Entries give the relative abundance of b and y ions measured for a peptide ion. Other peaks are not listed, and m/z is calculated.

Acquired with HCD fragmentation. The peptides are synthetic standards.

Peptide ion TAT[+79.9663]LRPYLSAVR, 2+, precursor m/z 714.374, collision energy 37
173.0921|6.0 "b2"
175.1190|51.0 "y1"
274.1874|2.0 "y2"
403.2320|4.0 "y7(2+)"
432.2565|5.0 "y4"
481.2825|15.0 "y8(2+)"
537.8246|38.0 "y9(2+)"
545.3406|6.0 "y5"
623.2913|2.0 "b5"
708.4039|4.0 "y6"
805.4567|100.0 "y7"

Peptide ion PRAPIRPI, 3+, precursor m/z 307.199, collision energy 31
127.5842|6.0 "b2(2+)"
163.1028|9.0 "b3(2+)"
211.6292|3.0 "b4(2+)"
229.1547|32.0 "y2"
254.1611|100.0 "b2"
298.2000|11.0 "y5(2+)"
325.1983|57.0 "b3"
346.2217|8.0 "b6(2+)"
385.2558|68.0 "y3"
394.7481|1.0 "b7(2+)"
411.7690|12.0 "y7(2+)"
422.2510|2.0 "b4"
498.3398|46.0 "y4"
535.3351|5.0 "b5"
595.3926|15.0 "y5"
666.4297|3.0 "y6"

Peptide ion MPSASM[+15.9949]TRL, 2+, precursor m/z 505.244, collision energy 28
229.1005|7.0 "b2"
312.1627|1.0 "y5(2+)"
316.1326|4.0 "b3"
387.1697|2.0 "b4"
389.2507|2.0 "y3"
439.7237|100.0 "y8(2+)"
536.2861|2.0 "y4"
623.3181|14.0 "y5"
694.3552|13.0 "y6"
781.3873|44.0 "y7"
878.4400|37.0 "y8"

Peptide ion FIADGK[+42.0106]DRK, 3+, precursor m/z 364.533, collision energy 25
147.1128|1.0 "y1"
152.1106|2.0 "y2(2+)"
261.1598|5.0 "b2"
303.2139|9.0 "y2"
323.1876|39.0 "y5(2+)"
380.7010|23.0 "y6(2+)"
416.2196|100.0 "y7(2+)"
418.2408|6.0 "y3"
472.7616|27.0 "y8(2+)"
588.3464|2.0 "y4"
645.3679|15.0 "y5"
760.3948|11.0 "y6"
831.4319|5.0 "y7"

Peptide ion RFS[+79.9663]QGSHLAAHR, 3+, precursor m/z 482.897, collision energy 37
175.1190|44.0 "y1"
284.1717|2.0 "y5(2+)"
304.1768|14.0 "b2"
312.1779|8.0 "y2"
352.7012|12.0 "y6(2+)"
383.2150|25.0 "y3"
440.6767|4.0 "b7(2+)"
454.2521|100.0 "y4"
567.3362|71.0 "y5"
704.3951|9.0 "y6"
743.2872|3.0 "b6"

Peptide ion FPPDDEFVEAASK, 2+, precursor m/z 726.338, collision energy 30
147.1128|3.0 "y1"
234.1448|5.0 "y2"
245.1284|18.0 "b2"
305.1819|2.0 "y3"
376.2191|4.0 "y4"
505.2617|4.0 "y5"
604.2775|12.0 "y11(2+)"
652.8039|100.0 "y12(2+)"
701.2777|1.0 "b6"
751.3985|3.0 "y7"
880.4411|3.0 "y8"
995.4680|4.0 "y9"
1110.4950|4.0 "y10"
1207.5477|63.0 "y11"

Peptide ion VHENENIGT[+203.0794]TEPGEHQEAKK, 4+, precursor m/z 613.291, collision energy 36
147.1128|20.0 "y1"
237.1346|45.0 "b2"
275.2078|3.0 "y2"
346.2449|6.0 "y3"
362.1565|5.0 "b6(2+)"
366.1772|23.0 "b3"
370.7061|6.0 "y6(2+)"
512.2645|51.0 "y9(2+)"
603.3461|7.0 "y5"
609.2627|16.0 "b5"
723.3057|48.0 "b6"
740.4050|19.0 "y6"
836.3897|21.0 "b7"
893.4112|12.0 "b8"
926.4690|8.0 "y8"
1023.5218|100.0 "y9"
1152.5643|12.0 "y10"
1253.6121|6.0 "y11"

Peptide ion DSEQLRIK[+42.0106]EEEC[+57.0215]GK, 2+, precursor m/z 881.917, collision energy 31
147.1128|24.0 "y1"
204.1343|63.0 "y2"
364.1649|88.0 "y3"
460.1674|11.0 "b4"
493.2075|37.0 "y4"
571.2960|3.0 "b9(2+)"
573.2515|4.0 "b5"
595.7953|3.0 "y9(2+)"
622.2501|34.0 "y5"
635.8173|4.0 "b10(2+)"
652.3373|4.0 "y10(2+)"
716.3666|25.0 "y11(2+)"
729.3526|26.0 "b6"
751.2927|28.0 "y6"
780.8879|8.0 "y12(2+)"
824.4040|100.0 "y13(2+)"
842.4366|21.0 "b7"
921.3983|24.0 "y7"
1012.5422|43.0 "b8"
1034.4823|11.0 "y8"
1141.5848|47.0 "b9"
1190.5834|10.0 "y9"
1270.6273|50.0 "b10"
1303.6675|9.0 "y10"
1399.6699|75.0 "b11"
1559.7006|28.0 "b12"
1616.7220|20.0 "b13"

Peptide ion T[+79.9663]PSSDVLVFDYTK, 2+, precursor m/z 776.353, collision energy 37
147.1128|61.0 "y1"
248.1605|72.0 "y2"
411.2238|67.0 "y3"
526.2507|46.0 "y4"
673.3192|100.0 "y5"
772.3876|77.0 "y6"
885.4716|88.0 "y7"
984.5400|30.0 "y8"
1099.5670|20.0 "y9"
1186.5990|28.0 "y10"
1273.6311|23.0 "y11"
1370.6838|8.0 "y12"

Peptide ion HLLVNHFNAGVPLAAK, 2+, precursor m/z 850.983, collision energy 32
147.1128|31.0 "y1"
218.1499|36.0 "y2"
251.1503|77.0 "b2"
289.1870|39.0 "y3"
364.2343|27.0 "b3"
402.2711|6.0 "y4"
463.3027|19.0 "b4"
499.3239|100.0 "y5"
523.7802|7.0 "b9(2+)"
552.2909|50.0 "b10(2+)"
577.3456|14.0 "b5"
598.3923|7.0 "y6"
601.8251|47.0 "b11(2+)"
650.3515|8.0 "b12(2+)"
655.4138|10.0 "y7"
706.8935|7.0 "b13(2+)"
714.4045|16.0 "b6"
725.9119|11.0 "y14(2+)"
742.4120|5.0 "b14(2+)"
782.4539|5.0 "y15(2+)"
840.4938|14.0 "y9"
861.4730|8.0 "b7"
975.5159|8.0 "b8"
987.5622|16.0 "y10"
1046.5530|8.0 "b9"
1103.5745|27.0 "b10"
1124.6211|10.0 "y11"
1202.6429|70.0 "b11"
1238.6641|15.0 "y12"
1337.7324|10.0 "y13"
1412.7798|5.0 "b13"
1450.8165|14.0 "y14"

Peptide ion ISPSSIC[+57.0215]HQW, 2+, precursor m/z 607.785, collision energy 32
201.1234|29.0 "b2"
205.0972|13.0 "y1"
333.1557|10.0 "y2"
470.2146|24.0 "y3"
507.7267|100.0 "y8(2+)"
551.2427|11.0 "y9(2+)"
630.2453|20.0 "y4"
743.3293|9.0 "y5"
830.3614|34.0 "y6"
917.3934|60.0 "y7"
1014.4462|53.0 "y8"
1101.4781|11.0 "y9"